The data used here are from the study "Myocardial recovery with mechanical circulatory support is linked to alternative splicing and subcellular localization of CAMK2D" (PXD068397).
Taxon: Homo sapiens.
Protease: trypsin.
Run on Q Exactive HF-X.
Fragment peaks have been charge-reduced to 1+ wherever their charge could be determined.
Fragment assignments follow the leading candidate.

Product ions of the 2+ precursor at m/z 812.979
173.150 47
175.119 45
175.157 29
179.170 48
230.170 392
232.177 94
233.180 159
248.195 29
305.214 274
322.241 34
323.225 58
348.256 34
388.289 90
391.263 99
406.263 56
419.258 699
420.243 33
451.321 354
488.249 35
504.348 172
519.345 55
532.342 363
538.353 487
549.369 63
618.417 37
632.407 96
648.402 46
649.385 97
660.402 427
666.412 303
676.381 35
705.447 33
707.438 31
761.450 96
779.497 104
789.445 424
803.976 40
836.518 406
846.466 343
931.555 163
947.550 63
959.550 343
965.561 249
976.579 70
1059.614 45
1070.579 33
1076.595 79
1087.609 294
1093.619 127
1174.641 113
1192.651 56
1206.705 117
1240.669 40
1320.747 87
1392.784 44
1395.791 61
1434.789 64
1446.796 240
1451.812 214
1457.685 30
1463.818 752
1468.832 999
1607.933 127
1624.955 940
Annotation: 451.321 (y1 +K[+304.2071]); 538.353 (y2 +S); 666.412 (y3 +Q); 779.497 (y4 +L); 836.518 (y5 +G); 965.561 (y6 +E); 1093.619 (y7 +Q); 1206.705 (y8 +L); 419.258 (b1 +[+304.2071]-N); 532.342 (b2 +L); 660.402 (b3 +Q); 789.445 (b4 +E); 846.466 (b5 +G); 959.550 (b6 +L); 1087.609 (b7 +Q); 1174.641 (b8 +S); 648.402 (y3-H2O); 649.385 (y3-NH3); 947.550 (y6-H2O); 1076.595 (y7-NH3); 1070.579 (b7-NH3); 391.263 (a1); 504.348 (a2); 632.407 (a3); 761.450 (a4); 931.555 (a6); 1059.614 (a7); 803.976 (p-H2O^2+); 1624.955 (p); 305.214 (intact tag)
Best match: [+304.2071]-NLQEGLQSK[+304.2071] [99%]
Modified residues: a TMTpro tag on the N-terminus and a TMTpro tag on K9 | Elemental formula: C58[13C]14H123N15[15N]4O22 | Calculated mass: 1623.9441 Da | Intensity explained: 64% | Measured neutral mass: 1623.943 Da